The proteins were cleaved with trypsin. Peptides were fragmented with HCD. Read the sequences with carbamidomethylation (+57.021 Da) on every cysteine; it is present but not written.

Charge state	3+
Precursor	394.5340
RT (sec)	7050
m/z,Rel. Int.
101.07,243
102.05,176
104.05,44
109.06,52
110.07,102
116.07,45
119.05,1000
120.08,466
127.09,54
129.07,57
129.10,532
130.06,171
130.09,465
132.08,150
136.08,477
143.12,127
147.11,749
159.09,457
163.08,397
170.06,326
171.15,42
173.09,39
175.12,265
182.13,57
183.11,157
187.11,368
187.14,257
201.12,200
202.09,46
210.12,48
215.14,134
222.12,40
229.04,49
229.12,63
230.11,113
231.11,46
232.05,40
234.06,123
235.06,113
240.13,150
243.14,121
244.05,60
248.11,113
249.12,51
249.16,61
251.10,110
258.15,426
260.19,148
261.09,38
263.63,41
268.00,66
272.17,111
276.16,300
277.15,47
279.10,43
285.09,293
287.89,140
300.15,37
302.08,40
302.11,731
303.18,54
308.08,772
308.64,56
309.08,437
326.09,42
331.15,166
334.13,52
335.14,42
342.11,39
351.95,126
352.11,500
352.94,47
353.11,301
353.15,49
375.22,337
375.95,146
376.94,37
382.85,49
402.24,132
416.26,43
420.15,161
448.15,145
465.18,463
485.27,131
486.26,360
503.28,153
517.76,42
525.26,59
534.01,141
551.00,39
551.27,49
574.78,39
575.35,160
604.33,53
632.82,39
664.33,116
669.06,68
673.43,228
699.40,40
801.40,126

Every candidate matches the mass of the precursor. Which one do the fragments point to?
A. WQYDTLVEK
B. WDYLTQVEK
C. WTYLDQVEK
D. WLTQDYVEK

WDYLTQVEK, listed as B. Matched fragment ions of the b and y series: 3 for A, 6 for B, 4 for C and 3 for D.

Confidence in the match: high
Matched peaks: 147.11 (y(1)) | 276.16 (y(2)) | 375.22 (y(3)) | 604.33 (y(5)) | 302.11 (b(2)) | 465.18 (b(3)) | 129.10 (y(1)-18) | 130.09 (y(1)-17) | 258.15 (y(2)-18) | 486.26 (y(4)-17) | 699.40 (y(6)-18) | 101.07 (immonium Q) | 102.05 (immonium E) | 136.08 (immonium Y) | 159.09 (immonium W)